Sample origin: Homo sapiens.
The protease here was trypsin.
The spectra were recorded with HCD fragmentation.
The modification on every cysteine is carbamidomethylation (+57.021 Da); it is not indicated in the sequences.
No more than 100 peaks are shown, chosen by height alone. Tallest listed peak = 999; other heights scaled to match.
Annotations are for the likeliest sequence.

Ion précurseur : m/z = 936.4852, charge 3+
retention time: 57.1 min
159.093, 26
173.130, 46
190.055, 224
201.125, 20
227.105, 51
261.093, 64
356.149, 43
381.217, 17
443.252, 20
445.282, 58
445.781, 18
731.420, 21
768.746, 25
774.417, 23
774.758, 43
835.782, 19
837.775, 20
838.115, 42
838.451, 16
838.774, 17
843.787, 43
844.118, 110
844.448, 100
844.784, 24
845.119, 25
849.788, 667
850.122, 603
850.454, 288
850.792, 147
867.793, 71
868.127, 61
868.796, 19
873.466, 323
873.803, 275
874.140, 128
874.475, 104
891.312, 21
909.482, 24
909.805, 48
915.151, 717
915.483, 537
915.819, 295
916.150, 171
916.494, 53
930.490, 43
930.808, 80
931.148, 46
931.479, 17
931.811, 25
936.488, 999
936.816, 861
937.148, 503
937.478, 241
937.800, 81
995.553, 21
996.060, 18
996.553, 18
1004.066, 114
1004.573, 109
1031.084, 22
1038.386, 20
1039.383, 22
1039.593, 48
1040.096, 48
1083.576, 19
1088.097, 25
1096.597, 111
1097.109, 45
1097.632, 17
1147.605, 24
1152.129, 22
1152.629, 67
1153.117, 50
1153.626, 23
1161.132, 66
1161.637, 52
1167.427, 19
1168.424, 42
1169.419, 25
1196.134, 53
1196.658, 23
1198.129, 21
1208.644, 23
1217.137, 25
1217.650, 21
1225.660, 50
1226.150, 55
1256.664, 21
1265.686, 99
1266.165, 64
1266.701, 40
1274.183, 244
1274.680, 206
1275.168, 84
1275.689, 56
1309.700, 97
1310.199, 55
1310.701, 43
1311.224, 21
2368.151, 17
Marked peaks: 190.055 is b1 | 261.093 is b2 | 356.149 is internal PEE | 445.282 is y7²⁺ | 445.781 is y7²⁺ 13C | 849.788 is y22³⁺ | 850.122 is y22³⁺ 13C | 850.454 is y22³⁺ 13C2 | 850.792 is y22³⁺ 13C3 | 873.466 is y23³⁺ | 873.803 is y23³⁺ 13C | 874.140 is y23³⁺ 13C2 | 874.475 is y23³⁺ 13C3 | 915.151 is precursor-CH4SO³⁺ | 915.483 is precursor-CH4SO³⁺ 13C | 915.819 is precursor-CH4SO³⁺ 13C2 | 916.150 is precursor-CH4SO³⁺ 13C3 | 930.490 is precursor-H2O³⁺ | 930.808 is precursor-NH3³⁺ | 931.148 is precursor-NH3³⁺ 13C | 931.479 is precursor-NH3³⁺ 13C2 | 931.811 is precursor-NH3³⁺ 13C3 | 936.488 is precursor³⁺ | 936.816 is precursor³⁺ 13C | 937.148 is precursor³⁺ 13C2 | 937.478 is precursor³⁺ 13C3 | 995.553 is y17-NH3²⁺ | 996.060 is y17-NH3²⁺ 13C | 996.553 is y17-NH3²⁺ 13C2 | 1004.066 is y17²⁺ | 1004.573 is y17²⁺ 13C | 1031.084 is y18-NH3²⁺ | 1039.593 is y18²⁺ | 1040.096 is y18²⁺ 13C | 1088.097 is y19-NH3²⁺ | 1152.129 is y20-H2O²⁺ | 1152.629 is y20-NH3²⁺ | 1161.132 is y20²⁺ | 1161.637 is y20²⁺ 13C | 1217.137 is y21-NH3²⁺ | 1225.660 is y21²⁺ | 1274.183 is y22²⁺ | 1274.680 is y22²⁺ 13C | 1309.700 is y23²⁺ | 1310.199 is y23²⁺ 13C | 1310.701 is y23²⁺ 13C2
Candidates, best first:
1) (ac)-M(ox)APEENAGTELLLQSFERRFLAAR | high, 90%
Modifications: acetylation on the N-terminus and oxidation on M1
Molecular formula: C122H195N35O39S
Intensity explained: 81%
Cleavages seen: 7 of 23
From protein: Protein-lysine N-methyltransferase EEF2KMT (EEF2KMT, Q96G04)
Residues: 1-24
Species: Homo sapiens